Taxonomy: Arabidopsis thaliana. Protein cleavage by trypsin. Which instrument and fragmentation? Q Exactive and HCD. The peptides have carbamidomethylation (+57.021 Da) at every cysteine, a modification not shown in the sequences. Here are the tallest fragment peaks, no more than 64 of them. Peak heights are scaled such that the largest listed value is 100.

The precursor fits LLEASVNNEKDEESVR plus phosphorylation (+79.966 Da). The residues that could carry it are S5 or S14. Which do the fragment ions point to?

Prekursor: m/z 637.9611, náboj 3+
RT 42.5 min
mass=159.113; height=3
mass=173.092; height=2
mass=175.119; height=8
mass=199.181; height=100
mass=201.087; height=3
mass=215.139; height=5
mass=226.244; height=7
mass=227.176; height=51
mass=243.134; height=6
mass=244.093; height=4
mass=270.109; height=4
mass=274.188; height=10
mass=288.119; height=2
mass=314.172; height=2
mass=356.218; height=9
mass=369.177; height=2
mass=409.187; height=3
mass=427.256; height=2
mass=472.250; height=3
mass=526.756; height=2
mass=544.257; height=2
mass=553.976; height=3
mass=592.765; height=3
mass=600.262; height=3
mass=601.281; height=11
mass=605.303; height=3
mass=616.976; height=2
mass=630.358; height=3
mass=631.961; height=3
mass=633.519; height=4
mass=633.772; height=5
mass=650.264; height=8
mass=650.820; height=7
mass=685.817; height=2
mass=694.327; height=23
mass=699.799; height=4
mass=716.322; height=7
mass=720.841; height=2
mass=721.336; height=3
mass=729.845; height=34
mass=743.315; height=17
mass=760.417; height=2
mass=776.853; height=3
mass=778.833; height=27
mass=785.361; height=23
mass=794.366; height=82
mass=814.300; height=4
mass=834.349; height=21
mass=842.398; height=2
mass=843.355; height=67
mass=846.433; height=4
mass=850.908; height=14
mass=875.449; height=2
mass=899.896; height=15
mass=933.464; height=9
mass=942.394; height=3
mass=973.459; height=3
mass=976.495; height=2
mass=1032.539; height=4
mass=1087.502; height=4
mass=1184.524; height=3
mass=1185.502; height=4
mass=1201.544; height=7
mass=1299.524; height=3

The signal assigned to y10^2 at 650.264, y11^2 at 699.799 and y6 at 814.300 is compatible with S14 and not with S5. With the modification at S14, the peptide reads LLEASVNNEKDEES(+79.97)VR.

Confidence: 99%
Identified fragments:
* 173.092 = EA-28 internal
* 175.119 = y1
* 199.181 = a2
* 201.087 = EA internal
* 215.139 = LE-28 internal
* 227.176 = b2
* 243.134 = LE internal
* 270.109 = EAS-18 internal
* 274.188 = y2
* 288.119 = EAS internal
* 314.172 = LEA internal
* 356.218 = b3
* 427.256 = b4
* 472.250 = y4-98
* 544.257 = y9-98^2
* 601.281 = y10-98^2
* 605.303 = p-98^3
* 631.961 = p-18^3
* 650.264 = y10^2
* 694.327 = y12-98^2
* 699.799 = y11^2
* 716.322 = y6-98
* 729.845 = y13-98^2
* 743.315 = y12^2
* 778.833 = y13^2
* 794.366 = y14-98^2
* 814.300 = y6
* 834.349 = y14-18^2
* 843.355 = y14^2
* 850.908 = y15-98^2
* 899.896 = y15^2
* 942.394 = y7
* 973.459 = y8-98
* 1087.502 = y9-98
* 1201.544 = y10-98
* 1299.524 = y10
Further peaks fit a co-eluting peptide: ENVSSEALEAAR (2+), giving b2 244.093, y6 630.358, y8 846.433, y9 933.464, y10 1032.539